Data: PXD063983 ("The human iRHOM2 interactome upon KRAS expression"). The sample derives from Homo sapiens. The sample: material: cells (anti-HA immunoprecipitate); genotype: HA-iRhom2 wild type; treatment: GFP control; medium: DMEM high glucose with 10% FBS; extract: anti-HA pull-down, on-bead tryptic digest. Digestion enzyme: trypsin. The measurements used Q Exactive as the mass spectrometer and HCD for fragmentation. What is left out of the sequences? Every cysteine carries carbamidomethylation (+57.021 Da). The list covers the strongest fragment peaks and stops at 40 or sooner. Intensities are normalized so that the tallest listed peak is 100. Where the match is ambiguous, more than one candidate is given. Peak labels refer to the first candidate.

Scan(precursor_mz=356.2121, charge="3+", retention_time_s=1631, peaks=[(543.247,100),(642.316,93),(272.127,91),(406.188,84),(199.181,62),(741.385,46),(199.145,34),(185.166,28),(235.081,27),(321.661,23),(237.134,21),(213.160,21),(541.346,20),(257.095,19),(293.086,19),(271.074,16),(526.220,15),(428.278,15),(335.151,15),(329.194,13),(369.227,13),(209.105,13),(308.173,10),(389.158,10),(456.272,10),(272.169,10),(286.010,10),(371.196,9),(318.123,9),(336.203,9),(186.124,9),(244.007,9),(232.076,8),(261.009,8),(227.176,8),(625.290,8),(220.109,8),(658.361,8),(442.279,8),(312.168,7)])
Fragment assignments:
335.15  y2 +CR
406.19  y3 +A
543.25  y4 +H
272.13  y4^2
642.32  y5 +V
321.66  y5^2
741.39  y6 +V
371.20  y6^2
227.18  b2 +LI
318.12  y2-NH3
389.16  y3-NH3
526.22  y4-NH3
625.29  y5-NH3
199.18  a2
185.17  internal IV-CO
199.15  internal VV
209.11  internal HA
213.16  internal IV
232.08  internal AC
237.13  internal VH
308.17  internal VHA
336.20  internal VVH
Potential peptides:
#1 LIVVVHACR | confident, 99%
Chemical formula: C47H83N15O11S
Mass error: +2.6 ppm
Cleavages seen: 6 of 8
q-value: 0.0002
Organism: Homo sapiens
Precursor neutral mass: 1065.614 Da
Order not fixed by the main ion series: C8-R9